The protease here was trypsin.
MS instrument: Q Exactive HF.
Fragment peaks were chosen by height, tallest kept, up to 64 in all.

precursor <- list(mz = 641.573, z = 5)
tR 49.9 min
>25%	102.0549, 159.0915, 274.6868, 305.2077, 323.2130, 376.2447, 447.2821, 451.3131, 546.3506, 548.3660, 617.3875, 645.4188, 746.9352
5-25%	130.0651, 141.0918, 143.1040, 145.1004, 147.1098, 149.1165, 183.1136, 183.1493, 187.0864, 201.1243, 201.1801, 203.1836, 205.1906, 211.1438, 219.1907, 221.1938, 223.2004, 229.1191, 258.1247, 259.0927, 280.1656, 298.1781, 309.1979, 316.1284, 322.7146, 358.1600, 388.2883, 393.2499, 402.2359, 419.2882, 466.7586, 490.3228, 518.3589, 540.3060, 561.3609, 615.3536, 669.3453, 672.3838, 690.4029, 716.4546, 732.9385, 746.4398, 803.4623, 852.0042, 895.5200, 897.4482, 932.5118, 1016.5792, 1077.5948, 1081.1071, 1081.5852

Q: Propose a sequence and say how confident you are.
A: [iTRAQ8plex]-AAVAWEAGK[iTRAQ8plex]PLSIEEVEVAPPK[iTRAQ8plex] (confidence 99%)

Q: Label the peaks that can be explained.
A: 451.3131 = y1, 548.3660 = y2, 274.6868 = y2++, 645.4188 = y3, 323.2130 = y3++, 716.4546 = y4, 376.2447 = b1, 447.2821 = b2, 546.3506 = b3, 617.3875 = b4, 803.4623 = b5, 932.5118 = b6, 746.9352 = b9++, 852.0042 = b11++, 895.5200 = b12++, 1016.5792 = b14++, 1081.1071 = b15++, 419.2882 = a2, 518.3589 = a3, 183.1493 = PL-CO internal, 211.1438 = PL internal, 259.0927 = EE internal, 316.1284 = WE internal, 358.1600 = EEV internal, 490.3228 = GK[iTRAQ8plex] internal, 561.3609 = AGK[iTRAQ8plex] internal, 690.4029 = EAGK[iTRAQ8plex] internal, 102.0549 = immonium E, 159.0915 = immonium W, 305.2077 = intact tag

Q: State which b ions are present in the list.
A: b1, b2, b3, b4, b5, b6, b9, b11, b12, b14 and b15.

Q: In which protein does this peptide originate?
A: S-(hydroxymethyl)glutathione dehydrogenase (A0A8C2P170), residues 32 to 53; number of other genes with the same peptide: 3.

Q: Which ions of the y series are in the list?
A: y1, y2, y3 and y4.

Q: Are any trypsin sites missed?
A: Zero.